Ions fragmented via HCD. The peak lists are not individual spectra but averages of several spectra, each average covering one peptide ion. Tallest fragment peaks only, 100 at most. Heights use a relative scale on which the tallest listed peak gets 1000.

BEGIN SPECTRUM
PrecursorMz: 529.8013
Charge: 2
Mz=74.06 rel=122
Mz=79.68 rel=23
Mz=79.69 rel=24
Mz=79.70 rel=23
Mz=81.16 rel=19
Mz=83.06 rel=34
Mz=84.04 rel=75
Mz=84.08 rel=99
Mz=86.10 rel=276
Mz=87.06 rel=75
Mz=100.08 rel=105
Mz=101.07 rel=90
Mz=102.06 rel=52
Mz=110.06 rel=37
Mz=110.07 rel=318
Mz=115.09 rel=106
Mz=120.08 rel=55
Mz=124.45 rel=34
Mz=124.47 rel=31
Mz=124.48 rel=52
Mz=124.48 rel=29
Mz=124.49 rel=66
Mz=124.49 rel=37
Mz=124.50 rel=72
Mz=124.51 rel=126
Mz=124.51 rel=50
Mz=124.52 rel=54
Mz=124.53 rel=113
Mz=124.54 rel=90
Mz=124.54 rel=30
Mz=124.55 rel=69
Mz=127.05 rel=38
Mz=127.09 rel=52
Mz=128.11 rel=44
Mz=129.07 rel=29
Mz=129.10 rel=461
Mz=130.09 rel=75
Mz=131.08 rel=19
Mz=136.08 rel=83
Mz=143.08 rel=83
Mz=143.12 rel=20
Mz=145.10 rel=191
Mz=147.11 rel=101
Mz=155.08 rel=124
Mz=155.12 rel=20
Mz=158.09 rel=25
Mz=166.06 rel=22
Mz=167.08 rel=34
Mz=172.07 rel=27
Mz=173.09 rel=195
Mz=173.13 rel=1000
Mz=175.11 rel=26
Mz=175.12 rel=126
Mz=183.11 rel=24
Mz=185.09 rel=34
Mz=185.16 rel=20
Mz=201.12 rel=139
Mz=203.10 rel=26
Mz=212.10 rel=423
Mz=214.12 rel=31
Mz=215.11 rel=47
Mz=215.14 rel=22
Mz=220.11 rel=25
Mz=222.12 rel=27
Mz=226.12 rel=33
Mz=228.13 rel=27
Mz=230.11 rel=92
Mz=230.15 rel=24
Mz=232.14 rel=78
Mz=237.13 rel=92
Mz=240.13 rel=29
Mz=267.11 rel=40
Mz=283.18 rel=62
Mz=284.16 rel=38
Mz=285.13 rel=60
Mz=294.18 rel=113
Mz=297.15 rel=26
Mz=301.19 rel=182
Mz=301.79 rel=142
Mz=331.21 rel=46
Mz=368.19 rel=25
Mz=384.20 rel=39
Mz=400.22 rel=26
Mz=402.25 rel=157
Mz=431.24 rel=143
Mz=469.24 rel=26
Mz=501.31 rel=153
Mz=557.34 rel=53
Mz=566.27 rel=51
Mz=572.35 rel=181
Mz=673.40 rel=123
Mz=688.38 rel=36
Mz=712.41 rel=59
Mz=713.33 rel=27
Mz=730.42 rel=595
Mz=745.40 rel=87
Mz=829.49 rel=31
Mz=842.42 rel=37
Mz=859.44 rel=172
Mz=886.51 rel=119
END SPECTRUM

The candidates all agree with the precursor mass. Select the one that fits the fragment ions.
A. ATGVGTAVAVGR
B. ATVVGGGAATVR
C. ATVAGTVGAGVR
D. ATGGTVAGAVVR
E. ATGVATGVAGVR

ATGVGTAVAVGR, candidate A.

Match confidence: secure
Annotated peaks: {"Imm-T": 74.06, "a2": 145.10, "b2-H2O": 155.08, "y1-NH3": 158.09, "b2": 173.09, "y1": 175.12, "b3-H2O": 212.10, "internal GVG": 214.12, "y2-NH3": 215.11, "internal AVG": 228.13, "b3": 230.11, "y2": 232.14, "y3": 331.21, "b5-H2O": 368.19, "y4": 402.25, "b6-H2O": 469.24, "y5": 501.31, "y6": 572.35, "y7": 673.40, "y8-H2O": 712.41, "y8": 730.42, "y9": 829.49, "y10": 886.51}